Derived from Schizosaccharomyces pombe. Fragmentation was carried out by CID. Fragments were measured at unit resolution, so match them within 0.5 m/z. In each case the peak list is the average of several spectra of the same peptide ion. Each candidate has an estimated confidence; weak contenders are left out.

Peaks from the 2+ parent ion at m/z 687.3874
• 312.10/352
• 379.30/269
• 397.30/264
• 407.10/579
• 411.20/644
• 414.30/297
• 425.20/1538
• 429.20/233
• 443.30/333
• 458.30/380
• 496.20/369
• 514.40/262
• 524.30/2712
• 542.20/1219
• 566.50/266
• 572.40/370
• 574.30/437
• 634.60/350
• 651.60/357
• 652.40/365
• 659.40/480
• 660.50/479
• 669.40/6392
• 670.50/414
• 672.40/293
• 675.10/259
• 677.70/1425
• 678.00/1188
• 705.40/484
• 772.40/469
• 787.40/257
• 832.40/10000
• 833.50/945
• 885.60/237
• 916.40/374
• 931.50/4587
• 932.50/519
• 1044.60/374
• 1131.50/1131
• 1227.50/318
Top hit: EISIVYPNPITK
How sure: 0.99
Molecular formula: C64H104N14O19
Calculated monoisotopic mass: 1372.7602 Da
Matched intensity: 79%
Order not fixed by the main ion series: E1-I2, P9-T11
Assigned peaks:
458.30: y4
572.40: y5
669.40: y6
832.40: y7
931.50: y8
1044.60: y9
1131.50: y10
566.50: y10^2+
443.30: b4
542.20: b5
705.40: b6
916.40: b8
1227.50: b11
652.40: y6-17
312.10: b3-18
425.20: b4-18
524.30: b5-18
514.40: a5
670.50: y6 M+1
833.50: y7 M+1
932.50: y8 M+1